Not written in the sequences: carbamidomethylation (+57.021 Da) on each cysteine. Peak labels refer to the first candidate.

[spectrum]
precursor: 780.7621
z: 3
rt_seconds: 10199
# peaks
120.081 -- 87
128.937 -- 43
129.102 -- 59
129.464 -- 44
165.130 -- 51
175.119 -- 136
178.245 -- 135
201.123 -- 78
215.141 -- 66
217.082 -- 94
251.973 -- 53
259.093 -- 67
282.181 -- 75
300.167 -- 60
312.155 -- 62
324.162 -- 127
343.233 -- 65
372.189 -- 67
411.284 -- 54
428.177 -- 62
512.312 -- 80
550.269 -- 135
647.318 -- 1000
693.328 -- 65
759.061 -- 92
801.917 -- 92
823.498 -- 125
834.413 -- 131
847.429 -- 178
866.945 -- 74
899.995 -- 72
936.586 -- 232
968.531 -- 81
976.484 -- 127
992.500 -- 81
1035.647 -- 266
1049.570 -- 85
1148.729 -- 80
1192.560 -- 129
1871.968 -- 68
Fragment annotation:
m/z 175.119: y1
m/z 201.123: a2
m/z 215.141: internal IT
m/z 217.082: internal SE
m/z 259.093: internal EE
m/z 324.162: y5++
m/z 372.189: y6-NH3++
m/z 512.312: b5
m/z 550.269: y4
m/z 647.318: y5
m/z 823.498: b8
m/z 847.429: y7
m/z 936.586: b9
m/z 976.484: y8
m/z 1035.647: b10
m/z 1148.729: b11
m/z 1192.560: y10
Assignment: LN[+0.9840]GLITPILVISEESLPPYDR 95%
Modified residues: deamidation on N2
Molecular formula: C107H174N24O34
Share of listed intensity explained: 64%
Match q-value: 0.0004
Protein: Rieske domain-containing protein (CELE_F20D6.11, Q19655)
Position in protein: 164-184
Neutral mass: 2339.264 Da

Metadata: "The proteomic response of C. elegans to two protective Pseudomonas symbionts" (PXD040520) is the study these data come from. The analysed material came from Caenorhabditis elegans. Sample conditions: material: whole body; genotype: wild type; treatment: Escherichia coli OP50 (control); time: 12 h post L4 (young adult); medium: peptone-free medium plates. Proteolytic enzyme: trypsin. Fragmentation was carried out by HCD, with Orbitrap Fusion Lumos as the instrument.